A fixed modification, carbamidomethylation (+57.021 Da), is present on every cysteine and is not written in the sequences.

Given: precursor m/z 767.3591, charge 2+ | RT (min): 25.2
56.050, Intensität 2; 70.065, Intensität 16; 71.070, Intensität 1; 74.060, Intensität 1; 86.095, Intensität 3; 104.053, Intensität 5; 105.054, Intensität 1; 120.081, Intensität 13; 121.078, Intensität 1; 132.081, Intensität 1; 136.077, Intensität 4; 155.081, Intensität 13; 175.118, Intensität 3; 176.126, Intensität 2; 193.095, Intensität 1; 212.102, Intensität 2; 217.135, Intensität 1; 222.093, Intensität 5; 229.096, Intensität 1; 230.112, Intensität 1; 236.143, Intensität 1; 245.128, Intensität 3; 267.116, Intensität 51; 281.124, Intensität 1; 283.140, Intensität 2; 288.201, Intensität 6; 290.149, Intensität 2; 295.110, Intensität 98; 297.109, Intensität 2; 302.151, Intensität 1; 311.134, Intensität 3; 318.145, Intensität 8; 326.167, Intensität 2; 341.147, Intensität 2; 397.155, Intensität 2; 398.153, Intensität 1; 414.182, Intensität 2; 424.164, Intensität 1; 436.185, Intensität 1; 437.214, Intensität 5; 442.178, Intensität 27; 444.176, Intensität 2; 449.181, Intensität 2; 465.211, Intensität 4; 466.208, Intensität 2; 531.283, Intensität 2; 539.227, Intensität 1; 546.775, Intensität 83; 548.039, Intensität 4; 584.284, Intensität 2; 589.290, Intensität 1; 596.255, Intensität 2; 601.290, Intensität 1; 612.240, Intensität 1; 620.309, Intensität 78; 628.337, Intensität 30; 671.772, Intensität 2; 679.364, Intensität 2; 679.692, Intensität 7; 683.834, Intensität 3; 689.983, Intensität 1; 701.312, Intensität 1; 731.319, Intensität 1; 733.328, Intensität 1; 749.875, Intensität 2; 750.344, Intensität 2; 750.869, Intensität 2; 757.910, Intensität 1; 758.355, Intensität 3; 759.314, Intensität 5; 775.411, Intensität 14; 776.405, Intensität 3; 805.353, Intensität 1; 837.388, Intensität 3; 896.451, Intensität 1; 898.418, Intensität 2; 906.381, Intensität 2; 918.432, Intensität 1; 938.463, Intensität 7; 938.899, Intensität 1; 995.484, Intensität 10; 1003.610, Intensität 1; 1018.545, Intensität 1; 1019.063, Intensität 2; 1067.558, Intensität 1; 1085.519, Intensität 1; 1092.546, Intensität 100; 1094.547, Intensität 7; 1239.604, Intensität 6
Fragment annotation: y1 (175.118) | y2 (288.201) | y4 (531.283) | y5 (628.337) | y6 (775.411) | y7 (938.463) | y8 (995.484) | y9 (1092.546) | y9^2+ (546.775) | y10 (1239.604) | y10^2+ (620.309) | b2 (295.110) | b3 (442.178) | b4 (539.227) | b5 (596.255) | b6 (759.314) | b7 (906.381) | b3-H2O (424.164) | a2 (267.116) | a3 (414.182) | a6 (731.319) | precursor-H2O^2+ (758.355) | PG internal (155.081) | PN internal (212.102) | FP-CO internal (217.135) | FP internal (245.128) | FPG internal (302.151) | PGY internal (318.145) | PNE internal (341.147) | YFPG internal (465.211) | immonium P (70.065) | immonium L/I (86.095) | immonium M (104.053) | immonium F (120.081) | immonium Y (136.077) | immonium P M+1 (71.070)
Top candidate: MYFPGYFPNELR
Confidence in the match: very strong, 99%
Share of listed intensity explained: 85% | Precursor neutral mass: 1532.704 Da | Order not shown by the fragments: M1-Y2, N9-E10

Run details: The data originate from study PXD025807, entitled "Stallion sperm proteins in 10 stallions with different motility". Taxonomy: Equus caballus. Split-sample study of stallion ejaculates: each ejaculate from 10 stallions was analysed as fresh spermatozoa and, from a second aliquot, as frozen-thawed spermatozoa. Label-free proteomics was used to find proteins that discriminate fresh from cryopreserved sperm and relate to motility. The sample: material: spermatozoa; method: reversed-phase UHPLC, positive ESI, Q-TOF, auto MS/MS, label-free. Peptides were produced with trypsin as the protease. Fragmentation was done with CID.